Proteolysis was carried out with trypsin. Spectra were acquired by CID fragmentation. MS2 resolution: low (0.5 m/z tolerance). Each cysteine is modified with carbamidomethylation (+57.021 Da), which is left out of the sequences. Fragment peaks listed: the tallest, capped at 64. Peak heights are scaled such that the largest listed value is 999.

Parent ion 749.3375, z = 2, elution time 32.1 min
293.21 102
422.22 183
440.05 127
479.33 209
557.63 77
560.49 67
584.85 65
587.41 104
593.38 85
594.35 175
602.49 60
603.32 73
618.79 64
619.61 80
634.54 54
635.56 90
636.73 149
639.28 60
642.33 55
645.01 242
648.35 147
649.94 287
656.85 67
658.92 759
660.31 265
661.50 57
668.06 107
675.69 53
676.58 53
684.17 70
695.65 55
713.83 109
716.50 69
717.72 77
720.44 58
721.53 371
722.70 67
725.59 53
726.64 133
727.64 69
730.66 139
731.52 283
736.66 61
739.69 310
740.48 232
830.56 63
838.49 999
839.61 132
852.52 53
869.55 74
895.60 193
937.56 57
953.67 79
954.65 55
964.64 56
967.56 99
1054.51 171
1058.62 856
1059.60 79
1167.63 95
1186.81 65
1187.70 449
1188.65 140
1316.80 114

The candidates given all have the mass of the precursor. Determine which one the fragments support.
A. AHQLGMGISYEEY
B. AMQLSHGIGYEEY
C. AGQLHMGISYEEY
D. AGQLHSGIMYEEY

Choice B (AMQLSHGIGYEEY). b and y ions matched in the spectrum: 10 for A, 18 for B, 10 for C and 9 for D.

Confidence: 0.99
What each peak is: 440.05 = y3 +EEY; 603.32 = y4 +Y; 660.31 = y5 +G; 830.56 = y7 +GI; 967.56 = y8 +H; 1054.51 = y9 +S; 1167.63 = y10 +L; 648.35 = y11++ +Q; 713.83 = y12++ +M; 725.59 = b7; 838.49 = b8 +I; 895.60 = b9 +G; 1058.62 = b10 +Y; 1187.70 = b11 +E; 594.35 = b11++; 1316.80 = b12 +E; 658.92 = b12++; 293.21 = y2-H2O; 422.22 = y3-H2O; 642.33 = y5-H2O; 661.50 = y5 iso1; 839.61 = b8 iso1; 1059.60 = b10 iso1; 1188.65 = b11 iso1